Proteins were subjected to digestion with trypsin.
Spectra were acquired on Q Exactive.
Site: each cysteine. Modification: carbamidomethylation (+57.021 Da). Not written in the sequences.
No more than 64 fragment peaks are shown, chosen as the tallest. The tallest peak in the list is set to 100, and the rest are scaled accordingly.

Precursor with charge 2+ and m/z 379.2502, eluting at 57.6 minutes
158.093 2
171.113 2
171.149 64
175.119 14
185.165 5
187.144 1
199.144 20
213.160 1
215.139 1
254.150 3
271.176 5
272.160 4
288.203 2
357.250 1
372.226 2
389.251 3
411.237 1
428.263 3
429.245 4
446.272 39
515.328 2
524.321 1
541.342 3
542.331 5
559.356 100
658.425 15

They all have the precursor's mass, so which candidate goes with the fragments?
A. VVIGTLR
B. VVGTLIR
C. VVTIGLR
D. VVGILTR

Best fit: A

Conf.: 99%
Ions assigned: 158.093 -> y1-NH3, 171.113 -> internal IG, 171.149 -> a2, 175.119 -> y1, 185.165 -> internal VI-CO, 187.144 -> internal TL-CO, 199.144 -> b2, 213.160 -> internal VI, 215.139 -> internal TL, 254.150 -> internal IGT-H2O, 271.176 -> y2-NH3, 272.160 -> internal IGT, 288.203 -> y2, 372.226 -> y3-NH3, 389.251 -> y3, 428.263 -> y4-H2O, 429.245 -> y4-NH3, 446.272 -> y4, 541.342 -> y5-H2O, 542.331 -> y5-NH3, 559.356 -> y5, 658.425 -> y6